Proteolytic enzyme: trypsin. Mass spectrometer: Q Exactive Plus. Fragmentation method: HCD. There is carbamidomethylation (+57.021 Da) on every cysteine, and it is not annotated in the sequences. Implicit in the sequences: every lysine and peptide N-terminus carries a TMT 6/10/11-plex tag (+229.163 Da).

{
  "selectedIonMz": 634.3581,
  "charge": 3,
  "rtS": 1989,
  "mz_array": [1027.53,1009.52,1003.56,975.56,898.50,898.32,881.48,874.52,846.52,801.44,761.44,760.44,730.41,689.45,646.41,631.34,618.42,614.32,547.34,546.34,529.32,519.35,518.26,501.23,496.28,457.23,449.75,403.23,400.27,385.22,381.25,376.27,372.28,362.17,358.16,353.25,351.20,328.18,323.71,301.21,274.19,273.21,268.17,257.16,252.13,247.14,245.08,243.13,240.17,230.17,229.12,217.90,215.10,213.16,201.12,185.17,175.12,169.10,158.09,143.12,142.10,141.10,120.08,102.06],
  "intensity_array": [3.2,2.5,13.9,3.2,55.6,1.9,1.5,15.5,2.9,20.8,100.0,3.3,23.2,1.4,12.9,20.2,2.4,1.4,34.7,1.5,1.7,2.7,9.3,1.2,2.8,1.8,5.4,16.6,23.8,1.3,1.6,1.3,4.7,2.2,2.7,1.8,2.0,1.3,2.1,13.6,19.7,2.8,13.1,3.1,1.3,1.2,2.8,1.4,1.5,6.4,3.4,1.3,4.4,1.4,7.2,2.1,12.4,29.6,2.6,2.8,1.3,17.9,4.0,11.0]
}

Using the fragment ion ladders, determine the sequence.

A precursor at m/z 634.3581 with charge 3+ means a neutral mass of 1900.052 Da.

Take water plus a proton (19.018) as the start and read the y series from the C-terminus:
y1 175.12: +156.10 = R
y2 274.19: +99.07 = V
y3 403.23: +129.04 = E
y4 518.26: +115.03 = D
y5 631.34: +113.08 = L/I
y6 730.41: +99.07 = V
y7 801.44: +71.03 = A
y8 898.50: +97.06 = P
y9 1027.53: +129.03 = E
Interval from the last y ion to the full peptide (MH+): 873.53 = a gap (residues unknown)

From a start of one proton (1.007), the b ions read from the N-terminal end:
b1 301.21: +300.20 = A with the terminal +229.16
b2 400.27: +99.06 = V
b3 547.34: +147.07 = F
b4 646.41: +99.07 = V
b5 761.44: +115.03 = D
b6 874.52: +113.08 = L/I
b7 1003.56: +129.04 = E

Answer: the peptide is AVFVDLEPAVIDEVR, with calculated mass 1900.051 Da. Note that the steps do not separate L from I.

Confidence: 99%
Fragment annotation: 761.44 [b5] | 898.50 [y8] | 547.34 [b3] | 169.10 [internal-PA] | 400.27 [b2] | 730.41 [y6] | 801.44 [y7] | 631.34 [y5] | 274.19 [y2] | 141.10 [internal-PA-CO] | 403.23 [y3] | 874.52 [b6] | 1003.56 [b7] | 301.21 [b1] | 268.17 [internal-PAV] | 646.41 [b4] | 175.12 [y1] | 102.06 [imm. E] | 518.26 [y4] | 201.12 [internal-DL-CO] | 230.17 [whole tag] | 449.75 [y8++] | 372.28 [a2] | 215.10 [internal-VD] | 120.08 [imm. F] | 229.12 [internal-DL] | 1027.53 [y9] | 975.56 [a7] | 257.16 [y2-NH3] | 846.52 [a6] | 273.21 [a1] | 496.28 [internal-PAVID] | 245.08 [internal-DE] | 519.35 [a3] | 358.16 [internal-DLE] | 158.09 [y1-NH3] | 1009.52 [y9-H2O] | 618.42 [a4] | 362.17 [internal-FVD] | 185.17 [internal-VI-CO] | 881.48 [y8-NH3] | 213.16 [internal-VI] | 614.32 [y5-NH3] | 243.13 [internal-LE] | 385.22 [y3-H2O] | 328.18 [internal-VDL] | 501.23 [y4-NH3] | 247.14 [internal-VF]